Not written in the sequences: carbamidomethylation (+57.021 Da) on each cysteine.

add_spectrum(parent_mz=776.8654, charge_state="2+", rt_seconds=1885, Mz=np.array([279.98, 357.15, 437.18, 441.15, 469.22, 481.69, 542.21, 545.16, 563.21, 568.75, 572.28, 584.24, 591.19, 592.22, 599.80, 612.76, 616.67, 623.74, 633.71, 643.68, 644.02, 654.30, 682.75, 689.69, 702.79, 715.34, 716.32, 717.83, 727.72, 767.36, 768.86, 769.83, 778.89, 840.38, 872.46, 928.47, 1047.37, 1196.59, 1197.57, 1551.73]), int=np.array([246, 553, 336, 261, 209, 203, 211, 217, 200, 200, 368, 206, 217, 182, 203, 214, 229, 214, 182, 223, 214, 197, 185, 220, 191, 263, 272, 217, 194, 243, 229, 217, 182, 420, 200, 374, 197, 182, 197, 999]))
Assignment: NAGNPFLKPEESYS (prob. 50%)
Measured neutral mass: 1551.716 Da
Assigned peaks: b(4) (357.15), b(5)-NH3 (437.18), b(13)-H2O^2+ (715.34), b(6)-NH3 (584.24), b(11) (1197.57), y(10) (1196.59)

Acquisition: Material from Caulobacter vibrioides NA1000 was analysed. Conditions of this sample: strain: NA1000; medium: PYE. Peptides were produced with trypsin as the protease. Run on timsTOF Pro.